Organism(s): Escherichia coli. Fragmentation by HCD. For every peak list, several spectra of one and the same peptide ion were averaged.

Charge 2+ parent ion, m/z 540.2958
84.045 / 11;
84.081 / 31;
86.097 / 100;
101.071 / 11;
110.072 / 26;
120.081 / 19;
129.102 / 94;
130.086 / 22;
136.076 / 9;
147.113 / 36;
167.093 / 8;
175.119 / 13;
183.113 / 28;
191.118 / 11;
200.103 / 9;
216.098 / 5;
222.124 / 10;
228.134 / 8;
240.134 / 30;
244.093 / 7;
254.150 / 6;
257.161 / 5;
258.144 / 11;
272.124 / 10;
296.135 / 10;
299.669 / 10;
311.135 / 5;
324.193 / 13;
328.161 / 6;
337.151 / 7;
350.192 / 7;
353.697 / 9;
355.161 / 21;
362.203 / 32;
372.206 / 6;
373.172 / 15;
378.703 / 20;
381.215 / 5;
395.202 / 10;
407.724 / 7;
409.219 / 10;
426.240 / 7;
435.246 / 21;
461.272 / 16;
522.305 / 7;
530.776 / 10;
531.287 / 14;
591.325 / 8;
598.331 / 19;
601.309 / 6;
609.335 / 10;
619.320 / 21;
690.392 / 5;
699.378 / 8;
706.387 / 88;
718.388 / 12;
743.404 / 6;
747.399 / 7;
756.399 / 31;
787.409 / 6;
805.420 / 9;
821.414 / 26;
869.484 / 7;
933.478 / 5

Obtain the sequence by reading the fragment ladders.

The neutral mass calculated from the precursor m/z 540.2958 and charge 2+ is 1078.577 Da.

The y ladder begins at 19.018 (water plus a proton) and is read from the C-terminus:
y1 147.113: +128.095 = K
y3 362.203: +215.090 = a gap, perhaps N + T, or Q + S
y4 461.272: +99.069 = V
y5 598.331: +137.059 = H
y6 699.378: +101.047 = T
y7 756.399: +57.021 = G
y8 869.484: +113.085 = L/I
From: last y ion; to: whole peptide (MH+); difference: 210.10 = a gap, left open

For the b series, read from the N-terminus and start from a proton (1.007):
b 324.193: +323.186 = a gap, left open
b 381.215: +57.022 = G
b 619.320: +238.105 = a gap, perhaps H + T
b 718.388: +99.068 = V
b 805.420: +87.032 = S
b 933.478: +128.058 = Q
The gap from the last b ion to the whole peptide (MH+, less water) is 128.10, which corresponds to K

The steps fix [210.10 Da]LGTHVSQK, where a mass stands for residues that they leave open. Leu and Ile weigh the same, so both are written L.

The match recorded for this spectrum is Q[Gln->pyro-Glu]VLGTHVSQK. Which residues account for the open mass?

- Q[Gln->pyro-Glu]V: calculated 210.100, observed 210.10
Total: 1078.577 Da calculated, 1078.577 Da from the precursor.

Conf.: 0.99
Explained peaks:
mz,ion
147.113,y(1)
362.203,y(3)
461.272,y(4)
598.331,y(5)
299.669,y(5) 2+
699.378,y(6)
350.192,y(6) 2+
756.399,y(7)
378.703,y(7) 2+
869.484,y(8)
435.246,y(8) 2+
324.193,b(3)
381.215,b(4)
619.320,b(6)
718.388,b(7)
805.420,b(8)
933.478,b(9)
129.102,y(1)-H2O
130.086,y(1)-NH3
257.161,y(2)-H2O
258.144,y(2)-NH3
426.240,y(8)-H2O 2+
601.309,b(6)-H2O
787.409,b(8)-H2O
84.045,a(1)
183.113,a(2)
591.325,a(6)
690.392,a(7)
531.287,parent-H2O 2+
216.098,SQ internal
296.135,GTH internal
395.202,GTHV internal
409.219,LGTH internal
84.081,immonium K-NH3
86.097,immonium L/I
101.071,immonium Q
110.072,immonium H